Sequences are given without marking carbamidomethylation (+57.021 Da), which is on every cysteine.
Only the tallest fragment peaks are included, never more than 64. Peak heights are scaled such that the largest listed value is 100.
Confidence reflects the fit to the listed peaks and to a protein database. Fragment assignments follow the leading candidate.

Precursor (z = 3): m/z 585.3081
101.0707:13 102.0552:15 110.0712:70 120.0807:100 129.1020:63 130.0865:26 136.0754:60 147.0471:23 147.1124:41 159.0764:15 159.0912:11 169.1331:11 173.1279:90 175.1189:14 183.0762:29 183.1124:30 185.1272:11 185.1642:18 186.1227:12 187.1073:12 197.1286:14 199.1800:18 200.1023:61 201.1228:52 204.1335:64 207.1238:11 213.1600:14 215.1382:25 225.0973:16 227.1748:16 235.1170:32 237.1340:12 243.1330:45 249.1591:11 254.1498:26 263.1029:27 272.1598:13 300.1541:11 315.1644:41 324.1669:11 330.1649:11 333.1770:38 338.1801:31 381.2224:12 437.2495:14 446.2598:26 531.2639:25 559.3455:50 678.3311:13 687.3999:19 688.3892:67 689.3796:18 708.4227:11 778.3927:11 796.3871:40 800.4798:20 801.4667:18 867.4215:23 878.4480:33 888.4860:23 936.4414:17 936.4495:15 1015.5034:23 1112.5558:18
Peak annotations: 101.0707 -> imm Q, 110.0712 -> imm H, 120.0807 -> imm F, 175.1189 -> y1, 183.0762 -> b2-NH3, 200.1023 -> b2, 330.1649 -> internal LDT, 338.1801 -> internal HSL, 531.2639 -> y4, 678.3311 -> y5, 878.4480 -> y7, 1015.5034 -> y8, 1112.5558 -> y9
Interpretation: AQLLDTPHSLFPVCR
Conf.: high
Competing matches: nothing close
PTMs: only the fixed ones; Elemental formula: C78H124N22O22S; Intensity explained: 25%; Cleavages seen: 7 of 14; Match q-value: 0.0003; Observed mass: 1752.902 Da; Order not shown by the fragments: A1-Q2, L3-T6, S9-L10, P12-C14

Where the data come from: Protease: trypsin. Acquisition was done on Q Exactive. Processing: isotope clusters collapsed and converted to charge 1; other peaks left as measured.